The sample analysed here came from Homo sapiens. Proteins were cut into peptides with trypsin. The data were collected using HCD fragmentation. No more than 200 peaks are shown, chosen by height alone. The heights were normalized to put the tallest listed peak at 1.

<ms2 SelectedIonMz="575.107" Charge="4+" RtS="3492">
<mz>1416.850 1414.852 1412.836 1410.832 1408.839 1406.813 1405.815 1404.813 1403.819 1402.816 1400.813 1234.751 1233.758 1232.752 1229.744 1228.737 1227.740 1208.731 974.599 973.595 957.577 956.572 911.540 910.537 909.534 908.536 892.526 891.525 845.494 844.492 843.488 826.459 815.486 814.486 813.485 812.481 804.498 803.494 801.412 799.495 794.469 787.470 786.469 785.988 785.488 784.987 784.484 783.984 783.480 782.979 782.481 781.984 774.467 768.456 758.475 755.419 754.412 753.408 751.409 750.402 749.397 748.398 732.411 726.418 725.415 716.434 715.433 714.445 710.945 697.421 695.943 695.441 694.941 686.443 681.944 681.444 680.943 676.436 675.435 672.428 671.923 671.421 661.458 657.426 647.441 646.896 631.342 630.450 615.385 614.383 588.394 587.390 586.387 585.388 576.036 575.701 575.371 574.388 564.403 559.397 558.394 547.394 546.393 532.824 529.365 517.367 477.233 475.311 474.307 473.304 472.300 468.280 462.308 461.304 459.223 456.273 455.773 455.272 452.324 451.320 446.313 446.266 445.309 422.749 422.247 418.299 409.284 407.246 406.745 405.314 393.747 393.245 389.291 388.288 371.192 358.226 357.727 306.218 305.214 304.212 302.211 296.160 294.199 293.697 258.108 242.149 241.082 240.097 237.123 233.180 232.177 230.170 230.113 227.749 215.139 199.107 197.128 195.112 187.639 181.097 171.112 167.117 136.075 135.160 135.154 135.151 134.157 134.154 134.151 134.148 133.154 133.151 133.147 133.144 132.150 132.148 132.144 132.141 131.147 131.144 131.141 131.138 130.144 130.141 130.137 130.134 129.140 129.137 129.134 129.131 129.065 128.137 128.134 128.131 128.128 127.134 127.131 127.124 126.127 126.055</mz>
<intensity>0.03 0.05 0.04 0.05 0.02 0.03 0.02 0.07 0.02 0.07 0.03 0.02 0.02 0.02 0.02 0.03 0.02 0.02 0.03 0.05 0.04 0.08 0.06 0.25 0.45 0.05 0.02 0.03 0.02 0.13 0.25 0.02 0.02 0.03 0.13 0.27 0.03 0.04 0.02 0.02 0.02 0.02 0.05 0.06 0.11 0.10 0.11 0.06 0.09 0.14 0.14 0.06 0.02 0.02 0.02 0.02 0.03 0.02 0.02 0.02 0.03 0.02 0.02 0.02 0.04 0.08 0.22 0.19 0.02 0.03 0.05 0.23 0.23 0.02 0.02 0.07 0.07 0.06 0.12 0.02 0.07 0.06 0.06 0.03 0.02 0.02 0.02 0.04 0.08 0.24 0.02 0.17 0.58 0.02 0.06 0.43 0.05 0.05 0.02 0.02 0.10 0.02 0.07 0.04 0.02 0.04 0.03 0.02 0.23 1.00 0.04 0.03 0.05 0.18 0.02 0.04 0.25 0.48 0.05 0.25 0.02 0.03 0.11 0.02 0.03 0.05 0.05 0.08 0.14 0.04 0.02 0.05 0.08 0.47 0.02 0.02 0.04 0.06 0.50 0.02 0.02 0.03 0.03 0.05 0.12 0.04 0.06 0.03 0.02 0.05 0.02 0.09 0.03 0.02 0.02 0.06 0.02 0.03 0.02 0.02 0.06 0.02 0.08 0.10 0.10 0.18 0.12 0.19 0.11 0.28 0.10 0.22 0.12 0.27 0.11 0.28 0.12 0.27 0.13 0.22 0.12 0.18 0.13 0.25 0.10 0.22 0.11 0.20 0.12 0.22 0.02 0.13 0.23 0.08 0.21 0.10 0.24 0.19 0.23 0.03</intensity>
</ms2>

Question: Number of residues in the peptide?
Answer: The peptide is 12 residues long.

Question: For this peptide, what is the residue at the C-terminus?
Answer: Lysine, written K.

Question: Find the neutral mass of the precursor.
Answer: 2296.399 Da, i.e. (m/z − 1.00728) × 4.

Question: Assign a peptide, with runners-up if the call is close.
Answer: (tmtpro)-PAIQELK(tmtpro)PPTYK(tmtpro)
Conf.: 0.99
Runners-up: nothing close

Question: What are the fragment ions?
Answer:
| m/z | ion |
|---|---|
| 473.304 | b2 |
| 586.387 | b3 |
| 305.214 | tag ion |
| 455.272 | y5++ |
| 909.534 | y5 |
| 134.148 | reporter |
| 132.148 | reporter |
| 132.141 | reporter |
| 133.144 | reporter |
| 812.481 | y4 |
| 130.141 | reporter |
| 451.320 | y1 |
| 843.488 | b5 |
| 455.773 | y5++ 13C |
| 910.537 | y5 13C |
| 614.383 | y2 |
| 127.131 | reporter |
| 126.127 | reporter |
| 128.134 | reporter |
| 474.307 | b2 13C |
| 695.441 | b7++ 13C |
| 694.941 | b7++ |
| 715.433 | y3 |
| 131.144 | reporter |
| 130.134 | reporter |
| 129.131 | reporter |
| 133.151 | reporter |
| 128.128 | reporter |
| 129.137 | reporter |
| 714.445 | b4 |
| 127.124 | reporter |
| 134.154 | reporter |
| 135.151 | reporter |
| 131.138 | reporter |
| 587.390 | b3 13C |
| 406.745 | y4++ |
| 130.144 | reporter |
| 128.137 | reporter |
| 813.485 | y4 13C |
| 131.147 | reporter |
| 844.492 | b5 13C |
| 134.157 | reporter |
| 131.141 | reporter |
| 132.144 | reporter |
| 258.108 | int QE |
| 675.435 | int ELK(tmtpro) |
| 129.134 | reporter |
| 133.147 | reporter |
| 129.140 | reporter |
| 132.150 | reporter |
| 445.309 | a2 |
| 134.151 | reporter |
| 135.160 | reporter |
| 130.137 | reporter |
| 127.134 | reporter |
| 133.154 | reporter |
| 558.394 | a3 |
| 135.154 | reporter |
| 716.434 | y3 13C |
| 615.385 | y2 13C |
| 136.075 | Y immonium |
| 128.131 | reporter |
| 407.246 | y4++ 13C |
| 956.572 | b6 |
| 671.923 | y6++ 13C |
| 546.393 | int LK(tmtpro) |
| 199.107 | int PT |
| 911.540 | y5 13C2 |
| 171.112 | int PT-CO |
| 671.421 | y6++ |
| 676.436 | int ELK(tmtpro) 13C |
| 306.218 | tag ion 13C |
| 452.324 | y1 13C |
| 695.943 | b7++ 13C2 |
| 456.273 | y5++ 13C2 |
| 803.494 | int QELK(tmtpro) |
| 957.577 | b6 13C |
| 242.149 | int IQ |
| 296.160 | int PPT |
| 446.266 | y5-H2O++ |
| 240.097 | int QE-H2O |
| 697.421 | b4-NH3 |
| 891.525 | y5-H2O |
| 657.426 | int ELK(tmtpro)-H2O |
| 230.113 | int QE-CO |
| 195.112 | int PP |
| 804.498 | int QELK(tmtpro) 13C |
| 814.486 | y4 13C2 |
| 559.397 | a3 13C |
| 475.311 | b2 13C2 |
| 815.486 | y4 13C3 |
| 794.469 | y4-H2O |
| 371.192 | int IQE |
| 588.394 | b3 13C2 |
| 826.459 | b5-NH3 |
| 167.117 | int PP-CO |
| 892.526 | y5-H2O 13C |
| 845.494 | b5 13C2 |
| 547.394 | int LK(tmtpro) 13C |
| 446.313 | a2 13C |
| 459.223 | int PPTY |
| 181.097 | int PT-H2O |
| 672.428 | y6++ 13C2 |

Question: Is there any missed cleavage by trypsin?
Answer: The peptide contains none.

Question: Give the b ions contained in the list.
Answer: b2, b3, b4, b5, b6 and b7.